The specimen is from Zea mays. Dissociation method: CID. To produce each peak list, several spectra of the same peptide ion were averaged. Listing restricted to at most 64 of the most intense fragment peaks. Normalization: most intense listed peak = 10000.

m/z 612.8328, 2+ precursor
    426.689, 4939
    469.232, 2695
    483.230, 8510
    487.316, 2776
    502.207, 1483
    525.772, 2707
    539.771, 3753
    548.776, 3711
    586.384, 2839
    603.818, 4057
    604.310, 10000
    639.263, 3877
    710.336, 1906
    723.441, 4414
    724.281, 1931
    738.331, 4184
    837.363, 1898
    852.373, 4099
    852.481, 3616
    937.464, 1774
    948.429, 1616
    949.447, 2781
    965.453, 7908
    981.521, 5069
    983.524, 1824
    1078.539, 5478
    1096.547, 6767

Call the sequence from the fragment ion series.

From precursor m/z 612.8328 and charge 2+, the neutral mass comes to 1223.651 Da.

y-ion ladder, read starting at the C-terminus, from H2O plus a proton (19.018):
y 487.316: +468.298 = a gap, not read here
y 586.384: +99.068 = V
y 723.441: +137.057 = H
y 852.481: +129.040 = E
y 981.521: +129.040 = E
y 1096.547: +115.026 = possibly D
Taking the last y ion from MH+ leaves 128.11 = K

Reading the b ions from the N-terminus, with a proton (1.007) as the start:
b 502.207: +501.200 = a gap, not read here
b 639.263: +137.056 = H
b 738.331: +99.068 = V
b 852.373: +114.042 = N
b 965.453: +113.080 = L/I
b 1078.539: +113.086 = L/I
What is left from the last b ion to MH+ less water: 128.11 = K

The steps fix K{115.026}EEHVNLLK, where a mass stands for residues that they leave open. L = Leu or Ile.

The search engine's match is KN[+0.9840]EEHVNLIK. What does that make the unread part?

115.026: N[+0.9840], 115.027 by calculation
Peptide mass: 1223.651 Da (calculated).

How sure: secure, 99%
Peak identities:
- 604.31: precursor-NH3++
- 483.23: b8++
- 965.45: b8+
- 1096.55: y9+
- 1078.54: b9+
- 981.52: y8+
- 426.69: b7++
- 723.44: y6+
- 738.33: b6+
- 852.37: b7+
- 603.82: precursor-H2O++
- 639.26: b5+
- 539.77: b9++
- 548.78: y9++
- 852.48: y7+
- 586.38: y5+
- 487.32: y4+
- 710.34: a6+
- 937.46: a8+
- 948.43: b8-NH3+
- 502.21: b4+